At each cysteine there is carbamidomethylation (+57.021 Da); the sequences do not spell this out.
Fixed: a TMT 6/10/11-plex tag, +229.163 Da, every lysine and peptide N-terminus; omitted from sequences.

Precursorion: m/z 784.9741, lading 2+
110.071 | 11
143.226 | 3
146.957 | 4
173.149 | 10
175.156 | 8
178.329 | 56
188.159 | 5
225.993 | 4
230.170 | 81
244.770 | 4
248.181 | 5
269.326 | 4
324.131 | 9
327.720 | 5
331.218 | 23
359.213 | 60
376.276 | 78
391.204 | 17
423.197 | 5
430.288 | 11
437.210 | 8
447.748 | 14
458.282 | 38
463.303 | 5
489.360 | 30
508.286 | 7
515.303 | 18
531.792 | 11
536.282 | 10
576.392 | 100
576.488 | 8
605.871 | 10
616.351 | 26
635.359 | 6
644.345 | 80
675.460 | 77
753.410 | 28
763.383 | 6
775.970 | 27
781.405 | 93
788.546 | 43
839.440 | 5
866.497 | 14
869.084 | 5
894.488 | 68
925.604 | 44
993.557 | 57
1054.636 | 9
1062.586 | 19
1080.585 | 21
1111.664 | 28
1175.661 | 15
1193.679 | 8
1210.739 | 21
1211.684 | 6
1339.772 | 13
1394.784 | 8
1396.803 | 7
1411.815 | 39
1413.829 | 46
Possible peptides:
#1 EVGEHLVSIK (0.99)
Formula: C65[13C]8H123N15[15N]2O20
Theoretical neutral mass: 1567.9339 Da
Error: -0.2 ppm
Share of listed intensity explained: 81%
Backbone bonds with an ion: 9 of 9
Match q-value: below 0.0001
Source protein: Filamin-B (FLNB, O75369)
Position in protein: 1970-1979
Neutral mass: 1567.934 Da
Order not shown by the fragments: none
Explained peaks: y1 376.28, y2 489.36, y3 576.39, y4 675.46, y5 788.55, y6 925.60, y6^2+ 463.30, y7 1054.64, y8 1111.66, y9 1210.74, y9^2+ 605.87, b1 359.21, b2 458.28, b3 515.30, b4 644.35, b5 781.41, b5^2+ 391.20, b6 894.49, b6^2+ 447.75, b7 993.56, b8 1080.59, b9 1193.68, b8-H2O 1062.59, b8-H2O^2+ 531.79, b9-H2O 1175.66, a1 331.22, a2 430.29, a4 616.35, a5 753.41, a6 866.50, p-H2O^2+ 775.97, internal GEH 324.13, internal VGEH 423.20, imm H 110.07, intact tag 230.17

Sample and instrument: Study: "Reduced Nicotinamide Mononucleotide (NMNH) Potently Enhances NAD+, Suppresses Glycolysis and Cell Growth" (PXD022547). The origin of the sample is Homo sapiens. Recorded for this sample: material: cultured cells. The protease used was trypsin. Peptides were fragmented with HCD and the spectra were recorded on Orbitrap Fusion Lumos.